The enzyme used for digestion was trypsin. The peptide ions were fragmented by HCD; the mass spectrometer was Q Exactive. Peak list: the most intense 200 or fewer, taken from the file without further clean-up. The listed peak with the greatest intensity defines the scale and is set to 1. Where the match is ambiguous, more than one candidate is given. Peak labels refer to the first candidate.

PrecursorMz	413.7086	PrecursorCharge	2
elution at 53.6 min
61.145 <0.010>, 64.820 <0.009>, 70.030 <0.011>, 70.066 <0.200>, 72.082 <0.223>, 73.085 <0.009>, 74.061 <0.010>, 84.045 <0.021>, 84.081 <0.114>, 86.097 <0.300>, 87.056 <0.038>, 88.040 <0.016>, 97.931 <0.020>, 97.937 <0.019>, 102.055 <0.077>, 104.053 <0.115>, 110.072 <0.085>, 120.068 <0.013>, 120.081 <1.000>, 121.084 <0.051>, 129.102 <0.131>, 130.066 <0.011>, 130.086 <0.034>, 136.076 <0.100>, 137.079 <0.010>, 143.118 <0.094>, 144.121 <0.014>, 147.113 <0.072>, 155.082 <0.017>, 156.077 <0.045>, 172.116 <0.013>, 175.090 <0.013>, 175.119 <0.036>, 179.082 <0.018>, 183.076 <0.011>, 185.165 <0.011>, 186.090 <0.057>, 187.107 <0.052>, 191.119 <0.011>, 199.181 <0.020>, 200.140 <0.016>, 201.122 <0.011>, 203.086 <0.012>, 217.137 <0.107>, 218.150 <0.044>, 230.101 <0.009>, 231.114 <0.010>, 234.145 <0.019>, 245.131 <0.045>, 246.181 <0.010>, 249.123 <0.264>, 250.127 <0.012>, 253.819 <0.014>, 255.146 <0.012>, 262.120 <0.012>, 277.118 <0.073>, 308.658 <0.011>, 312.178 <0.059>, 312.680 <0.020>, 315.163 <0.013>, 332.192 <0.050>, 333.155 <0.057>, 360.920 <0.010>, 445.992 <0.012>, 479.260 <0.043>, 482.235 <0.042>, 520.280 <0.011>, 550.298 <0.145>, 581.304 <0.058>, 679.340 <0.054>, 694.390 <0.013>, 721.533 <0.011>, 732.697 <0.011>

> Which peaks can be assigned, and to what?
y1 +K = 147.113, y2 +A = 218.150, y3 +N = 332.192, y4 +F = 479.260, y5 +A = 550.298, y6 +E = 679.340, b2 +FE = 277.118, y1-H2O = 129.102, y1-NH3 = 130.086, y2-H2O = 200.140, y2-NH3 = 201.122, y3-NH3 = 315.163, a2 = 249.123, FN internal = 262.120, AFN internal = 333.155, immonium E-H2O = 84.045, immonium K-NH3 = 84.081, immonium N = 87.056, immonium E = 102.055, immonium F = 120.081, immonium F+i = 121.084, a2+i = 250.127

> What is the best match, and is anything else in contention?
FEAFNAK, 99%